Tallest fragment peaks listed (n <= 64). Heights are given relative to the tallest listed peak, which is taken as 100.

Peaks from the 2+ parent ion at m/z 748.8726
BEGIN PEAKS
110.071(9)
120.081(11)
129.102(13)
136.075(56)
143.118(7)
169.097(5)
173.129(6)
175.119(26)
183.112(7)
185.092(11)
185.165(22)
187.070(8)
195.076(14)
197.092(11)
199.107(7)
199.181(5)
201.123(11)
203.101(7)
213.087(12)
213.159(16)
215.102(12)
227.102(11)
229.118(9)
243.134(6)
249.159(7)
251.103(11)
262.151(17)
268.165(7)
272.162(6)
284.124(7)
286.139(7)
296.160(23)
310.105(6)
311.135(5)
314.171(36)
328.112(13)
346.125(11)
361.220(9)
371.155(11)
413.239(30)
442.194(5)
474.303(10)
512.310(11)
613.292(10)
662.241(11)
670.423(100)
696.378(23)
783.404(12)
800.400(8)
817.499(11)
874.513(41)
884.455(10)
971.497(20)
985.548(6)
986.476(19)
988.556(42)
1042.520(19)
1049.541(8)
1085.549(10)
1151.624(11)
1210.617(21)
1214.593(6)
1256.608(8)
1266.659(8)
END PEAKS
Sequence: ETDYNGFPVLVSR
Posterior probability: 0.99
Theoretical neutral mass: 1495.7307 Da | Error: -0.0 ppm | Precursor neutral mass: 1495.731 Da | Order not fixed by the main ion series: E1-D3, P8-V9
Fragment matches:
BEGIN PEAKS
110.071(9) <n/a>
120.081(11) <F immonium>
129.102(13) <n/a>
136.075(56) <Y immonium>
143.118(7) <n/a>
169.097(5) <n/a>
173.129(6) <n/a>
175.119(26) <y1>
183.112(7) <n/a>
185.092(11) <n/a>
185.165(22) <internal-VL-CO>
187.070(8) <n/a>
195.076(14) <n/a>
197.092(11) <n/a>
199.107(7) <n/a>
199.181(5) <n/a>
201.123(11) <n/a>
203.101(7) <a2>
213.087(12) <b2-H2O>
213.159(16) <internal-VL>
215.102(12) <n/a>
227.102(11) <n/a>
229.118(9) <n/a>
243.134(6) <n/a>
249.159(7) <n/a>
251.103(11) <n/a>
262.151(17) <y2>
268.165(7) <n/a>
272.162(6) <n/a>
284.124(7) <n/a>
286.139(7) <n/a>
296.160(23) <n/a>
310.105(6) <n/a>
311.135(5) <n/a>
314.171(36) <n/a>
328.112(13) <b3-H2O>
346.125(11) <b3>
361.220(9) <y3>
371.155(11) <n/a>
413.239(30) <n/a>
442.194(5) <n/a>
474.303(10) <y4>
512.310(11) <n/a>
613.292(10) <n/a>
662.241(11) <b6-H2O>
670.423(100) <y6>
696.378(23) <n/a>
783.404(12) <n/a>
800.400(8) <n/a>
817.499(11) <y7>
874.513(41) <y8>
884.455(10) <n/a>
971.497(20) <n/a>
985.548(6) <n/a>
986.476(19) <n/a>
988.556(42) <y9>
1042.520(19) <n/a>
1049.541(8) <n/a>
1085.549(10) <n/a>
1151.624(11) <y10>
1210.617(21) <n/a>
1214.593(6) <n/a>
1256.608(8) <n/a>
1266.659(8) <n/a>
END PEAKS

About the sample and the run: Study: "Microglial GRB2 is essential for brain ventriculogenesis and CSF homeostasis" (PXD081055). Sample: Mus musculus. The sample: material: whole brain; genotype: microglia-specific Grb2 knockout (Cx3cr1-Cre Grb2 fl/fl); health: hydrocephalus. Proteins were digested with trypsin. Acquisition details: instrument Q Exactive Plus, fragmentation HCD.